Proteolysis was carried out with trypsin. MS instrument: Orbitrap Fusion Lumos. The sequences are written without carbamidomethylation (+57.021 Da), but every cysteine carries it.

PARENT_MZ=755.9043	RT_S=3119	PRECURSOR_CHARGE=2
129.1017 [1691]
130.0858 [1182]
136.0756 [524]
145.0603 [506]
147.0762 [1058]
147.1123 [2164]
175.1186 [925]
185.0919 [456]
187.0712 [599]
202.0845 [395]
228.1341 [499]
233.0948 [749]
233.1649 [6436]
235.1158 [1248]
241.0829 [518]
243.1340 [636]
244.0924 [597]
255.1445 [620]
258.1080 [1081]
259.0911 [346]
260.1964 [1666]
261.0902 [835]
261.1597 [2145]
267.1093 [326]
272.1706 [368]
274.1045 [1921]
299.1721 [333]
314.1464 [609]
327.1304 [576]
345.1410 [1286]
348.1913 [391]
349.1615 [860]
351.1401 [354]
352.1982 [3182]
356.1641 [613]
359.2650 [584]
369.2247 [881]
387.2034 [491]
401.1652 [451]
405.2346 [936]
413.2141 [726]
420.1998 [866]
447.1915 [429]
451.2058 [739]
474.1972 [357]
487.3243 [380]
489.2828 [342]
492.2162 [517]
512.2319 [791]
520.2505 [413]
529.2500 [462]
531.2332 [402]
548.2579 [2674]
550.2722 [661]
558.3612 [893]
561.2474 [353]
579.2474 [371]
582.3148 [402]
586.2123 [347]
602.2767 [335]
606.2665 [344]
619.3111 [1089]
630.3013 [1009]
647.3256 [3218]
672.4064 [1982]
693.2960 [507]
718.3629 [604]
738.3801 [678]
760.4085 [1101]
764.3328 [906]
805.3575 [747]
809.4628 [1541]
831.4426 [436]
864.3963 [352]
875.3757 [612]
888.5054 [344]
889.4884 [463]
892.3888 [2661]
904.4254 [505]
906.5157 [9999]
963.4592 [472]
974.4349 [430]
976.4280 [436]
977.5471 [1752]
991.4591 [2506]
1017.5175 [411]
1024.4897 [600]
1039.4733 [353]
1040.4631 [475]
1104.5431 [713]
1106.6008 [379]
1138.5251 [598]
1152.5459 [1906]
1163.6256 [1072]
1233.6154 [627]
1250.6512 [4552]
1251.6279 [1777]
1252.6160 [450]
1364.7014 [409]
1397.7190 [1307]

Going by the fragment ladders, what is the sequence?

The precursor m/z of 755.9043 at charge 2+ translates to a neutral mass of 1509.794 Da.

y fragments, read from the C-terminus, starting with one water and one proton (19.018):
y1 147.1123: +128.0945 = K
y2 260.1964: +113.0841 = L/I
y3 359.2650: +99.0686 = V
y4 487.3243: +128.0593 = Q
y5 558.3612: +71.0369 = A
y6 672.4064: +114.0452 = N
y7 809.4628: +137.0564 = H
y8 906.5157: +97.0529 = P
y9 977.5471: +71.0314 = A
y10 1106.6008: +129.0537 = E
y11 1163.6256: +57.0248 = G
y12 1250.6512: +87.0256 = S
y13 1397.7190: +147.0678 = F
What remains between the final y ion and the whole peptide (MH+)? 113.08 = L/I

Take a proton (1.007) as the start and read the b series from the N-terminus:
b2 261.1597: +260.1524 = a gap consistent with F + L/I
b3 348.1913: +87.0316 = S
b? 1024.4897: +676.2984 = a gap that this step does not resolve
b? 1152.5459: +128.0562 = Q
b? 1251.6279: +99.0820 = V
b? 1364.7014: +113.0735 = L/I
Going from the last b ion to the whole peptide (MH+ minus water): 128.09 = K

The peptide that matches is LFSGEAPHNAQVIK, with a calculated mass of 1509.794 Da. Telling L from I takes more than these masses.

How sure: 99%
Labelled peaks: y1 = 147.1123 | y2 = 260.1964 | y3 = 359.2650 | y4 = 487.3243 | y5 = 558.3612 | y6 = 672.4064 | y7 = 809.4628 | y7^2 = 405.2346 | y8 = 906.5157 | y9 = 977.5471 | y9^2 = 489.2828 | y10 = 1106.6008 | y11 = 1163.6256 | y11^2 = 582.3148 | y12 = 1250.6512 | y13 = 1397.7190 | b2 = 261.1597 | b3 = 348.1913 | b8^2 = 420.1998 | b10 = 1024.4897 | b11 = 1152.5459 | b12 = 1251.6279 | b13 = 1364.7014 | y1-H2O = 129.1017 | y1-NH3 = 130.0858 | y8-NH3 = 889.4884 | b4-H2O = 387.2034 | b12-H2O = 1233.6154 | a2 = 233.1649 | SG internal = 145.0603 | GE internal = 187.0712 | QV internal = 228.1341 | GEA internal = 258.1080 | SGE internal = 274.1045 | AQV internal = 299.1721 | NAQ internal = 314.1464 | SGEA internal = 345.1410 | PHN internal = 349.1615 | NAQV internal = 413.2141 | HNAQ internal = 451.2058 | PHNAQ internal = 548.2579 | PHNAQV internal = 647.3256